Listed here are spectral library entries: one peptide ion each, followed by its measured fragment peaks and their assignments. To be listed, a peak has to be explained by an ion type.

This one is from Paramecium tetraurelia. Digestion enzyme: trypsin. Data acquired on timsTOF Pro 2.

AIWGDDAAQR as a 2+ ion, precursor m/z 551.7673
84.045	110	imm Q-NH3
86.097	731	imm L/I
101.071	84	imm Q
157.133	922	a2+
159.091	790	imm W
175.119	99	y1+
185.128	160	b2+
374.213	102	y3+
445.251	311	y4+
451.190	109	y8-NH3++
560.275	169	y5+
732.319	991	y7+
918.403	999	y8+
Confidence: confident, 99%

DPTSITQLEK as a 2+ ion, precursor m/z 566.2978
129.103	170	y1-H2O+
147.112	123	y1+
173.128	45	internal SI-CO
185.092	326	a2+
195.077	49	b2-H2O+
201.123	48	internal SI
213.087	188	b2+
230.113	49	internal TQ
242.148	30	internal QL
258.145	52	y2-H2O+
296.123	36	b3-H2O+
314.134	130	b3+
383.156	134	b4-H2O+
389.238	59	y3+
496.239	49	b5-H2O+
508.786	38	y9++
517.296	43	y4+
600.335	43	y5-H2O+
618.346	590	y5+
731.424	299	y6+
818.462	999	y7+
919.508	712	y8+
Confidence: confident, 99%

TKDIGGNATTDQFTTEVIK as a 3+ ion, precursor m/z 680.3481
147.112	141	y1+
230.148	146	b2+
243.109	101	internal GNA
260.195	181	y2+
345.176	213	b3+
359.265	115	y3+
431.209	139	internal TTEV
458.259	130	b4+
589.354	524	y5+
690.403	968	y6+
757.382	169	b8+
837.471	999	y7+
965.527	193	y8+
1181.599	426	y10+
Confidence: confident, 99%

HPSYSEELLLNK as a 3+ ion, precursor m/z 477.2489
102.055	594	imm E
110.071	96	imm H
129.102	520	y1-H2O+
130.086	106	y1-NH3+
136.075	279	imm Y
147.112	404	y1+
235.118	999	b2+
244.127	295	y2-NH3+
261.154	730	y2+
374.238	959	y3+
380.140	93	internal YSE
435.182	66	internal PSYS
467.197	118	b4-H2O+
485.210	109	b4+
487.322	751	y4+
554.234	257	b5-H2O+
572.242	91	b5+
600.406	323	y5+
683.274	132	b6-H2O+
701.284	319	b6+
729.442	143	y6+
812.309	162	b7-H2O+
830.325	566	b7+
925.394	112	b8-H2O+
943.408	104	b8+
Confidence: confident, 99%

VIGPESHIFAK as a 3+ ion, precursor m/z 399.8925
84.045	34	imm E-H2O
84.081	211	imm K-NH3
86.097	999	imm L/I
110.071	31	imm H
120.081	261	imm F
127.086	194	internal GP-CO
129.101	222	y1-H2O+
130.086	62	y1-NH3+
147.112	128	y1+
155.081	126	internal GP
185.164	419	a2+
213.159	52	b2+
365.219	86	y3+
464.747	51	y8++
493.257	76	y9++
702.389	111	y6+
831.423	88	y7+
Confidence: confident, 98%